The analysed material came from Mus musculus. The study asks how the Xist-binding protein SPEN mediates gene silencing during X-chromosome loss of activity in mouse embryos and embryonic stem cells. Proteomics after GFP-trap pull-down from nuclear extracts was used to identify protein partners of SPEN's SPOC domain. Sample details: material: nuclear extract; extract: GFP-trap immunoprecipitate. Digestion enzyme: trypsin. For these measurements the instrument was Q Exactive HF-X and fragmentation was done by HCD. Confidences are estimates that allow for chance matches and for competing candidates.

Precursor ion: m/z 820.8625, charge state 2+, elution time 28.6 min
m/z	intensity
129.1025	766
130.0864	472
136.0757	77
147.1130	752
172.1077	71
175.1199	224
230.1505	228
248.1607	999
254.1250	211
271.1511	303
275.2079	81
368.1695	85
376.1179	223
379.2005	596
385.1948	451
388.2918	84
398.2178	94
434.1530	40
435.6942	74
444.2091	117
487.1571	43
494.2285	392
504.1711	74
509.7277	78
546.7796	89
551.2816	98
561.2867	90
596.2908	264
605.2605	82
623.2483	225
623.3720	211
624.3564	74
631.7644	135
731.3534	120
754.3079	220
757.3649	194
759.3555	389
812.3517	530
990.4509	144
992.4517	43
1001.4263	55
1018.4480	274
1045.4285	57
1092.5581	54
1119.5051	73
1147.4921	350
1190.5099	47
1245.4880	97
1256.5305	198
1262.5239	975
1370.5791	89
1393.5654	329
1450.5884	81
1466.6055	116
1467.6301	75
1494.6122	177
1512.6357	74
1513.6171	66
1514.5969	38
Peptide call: NRNPNYQMEDMTK
Probability: 0.99
Not ruled out: n/a
Modifications: none
Molecular formula: C66H105N21O24S2
Theoretical neutral mass: 1639.7083 Da
Error: +1.3 ppm
Matched intensity: 82%
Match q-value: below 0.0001
Order not fixed by the main ion series: N1-R2, P4-N5
Fragment matches:
129.1025  y1-H2O
130.0864  y1-NH3
136.0757  immonium Y
147.1130  y1
230.1505  y2-H2O
248.1607  y2
254.1250  b2-NH3
271.1511  b2
368.1695  b3-NH3
376.1179  int(MED)
379.2005  y3
385.1948  b3
435.6942  b7-NH3++
444.2091  b7++
494.2285  y4
509.7277  b8++
596.2908  b5
605.2605  y5-H2O
623.2483  b10-NH3++
631.7644  b10++
754.3079  y6
759.3555  b6
812.3517  p-NH3++
1001.4263  b8-NH3
1018.4480  b8
1045.4285  y8
1119.5051  a9
1147.4921  b9
1245.4880  b10-NH3
1256.5305  y10
1262.5239  b10
1370.5791  y11
1393.5654  b11
1494.6122  b12